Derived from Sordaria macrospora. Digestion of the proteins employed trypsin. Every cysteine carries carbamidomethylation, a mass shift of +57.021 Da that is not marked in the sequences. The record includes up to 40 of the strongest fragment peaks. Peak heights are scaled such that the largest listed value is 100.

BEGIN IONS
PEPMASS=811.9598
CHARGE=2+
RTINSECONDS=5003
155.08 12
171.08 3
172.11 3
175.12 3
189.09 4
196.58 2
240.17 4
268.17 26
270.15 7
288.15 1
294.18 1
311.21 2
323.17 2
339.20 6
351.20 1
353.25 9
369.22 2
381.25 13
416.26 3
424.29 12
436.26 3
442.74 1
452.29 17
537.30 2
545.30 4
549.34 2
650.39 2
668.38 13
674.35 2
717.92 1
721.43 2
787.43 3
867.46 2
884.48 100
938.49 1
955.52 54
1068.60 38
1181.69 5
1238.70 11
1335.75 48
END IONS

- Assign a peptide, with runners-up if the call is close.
  TSVPGLLAPLEELQR 0.99

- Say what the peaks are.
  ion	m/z
y(1)	175.12
y(3)	416.26
y(4)	545.30
y(5)	674.35
y(6)	787.43
y(7)	884.48
y(7)^2+	442.74
y(8)	955.52
y(9)	1068.60
y(10)	1181.69
y(11)	1238.70
y(12)	1335.75
y(13)^2+	717.92
b(2)	189.09
b(3)	288.15
y(7)-NH3	867.46
y(8)-NH3	938.49
b(2)-H2O	171.08
b(3)-H2O	270.15
b(6)-H2O	537.30
b(7)-H2O	650.39
b(8)-H2O	721.43
internal PG	155.08
internal PGL	268.17
internal PGLL	381.25
internal PGLLA	452.29
internal PGLLAP	549.34

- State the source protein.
  Protein phosphatase methylesterase 1 (SMACR_00231, A0A8S9A1D1), residues 319 to 333.